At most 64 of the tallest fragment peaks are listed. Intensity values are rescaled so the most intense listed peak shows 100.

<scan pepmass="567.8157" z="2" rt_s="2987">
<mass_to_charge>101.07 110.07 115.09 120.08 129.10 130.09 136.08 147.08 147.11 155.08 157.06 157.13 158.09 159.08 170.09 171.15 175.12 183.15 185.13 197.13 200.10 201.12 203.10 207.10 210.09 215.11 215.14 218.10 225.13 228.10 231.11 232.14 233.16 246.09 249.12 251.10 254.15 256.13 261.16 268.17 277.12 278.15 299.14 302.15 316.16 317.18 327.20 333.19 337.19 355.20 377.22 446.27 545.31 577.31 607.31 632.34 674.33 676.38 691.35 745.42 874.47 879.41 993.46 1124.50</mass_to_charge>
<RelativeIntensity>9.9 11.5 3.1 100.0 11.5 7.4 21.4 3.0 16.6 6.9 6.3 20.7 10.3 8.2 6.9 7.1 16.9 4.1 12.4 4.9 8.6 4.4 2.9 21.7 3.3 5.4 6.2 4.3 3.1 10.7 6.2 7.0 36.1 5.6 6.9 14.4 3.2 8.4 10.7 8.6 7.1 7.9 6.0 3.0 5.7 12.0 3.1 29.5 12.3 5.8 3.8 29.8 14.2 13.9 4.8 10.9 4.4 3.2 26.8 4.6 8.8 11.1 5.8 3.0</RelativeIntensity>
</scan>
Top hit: IFEISPAVMK - secure, 99%
Molecular formula: C53H87N11O14S | Calculated monoisotopic mass: 1133.6155 Da | Precursor error: +1.2 ppm | Explained intensity: 36% | Bond coverage: 7 of 9 | Source protein: Threonine synthase (TPE_0760, S6A352) | Measured neutral mass: 1133.617 Da | Residues the ladder does not order: I1-F2, P6-A7
Peak labels:
- y_1+, 147.11
- y_2+, 278.15
- y_3+, 377.22
- y_5+, 545.31
- y_6+, 632.34
- y_7+, 745.42
- y_8+, 874.47
- b_2+, 261.16
- y_1-H2O+, 129.10
- y_1-NH3+, 130.09
- a_2+, 233.16
- SPA internal, 256.13
- PAV internal, 268.17
- SPAV internal, 355.20
- immonium F, 120.08
Probably co-isolated: IASSAQFNGMNMLTGR (3+, m/z 566.61): y_1+ 175.12, b_2+ 185.13, y_2+ 232.14, y_3+ 333.19, y_4+ 446.27, y_5+ 577.31, y_6+ 691.35, y_9+ 993.46

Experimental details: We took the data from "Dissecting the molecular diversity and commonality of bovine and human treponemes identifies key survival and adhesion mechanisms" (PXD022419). Recorded for this sample: organism: Treponema pedis; material: cell pellet. The protease used was trypsin. Note that the instrument was Q Exactive.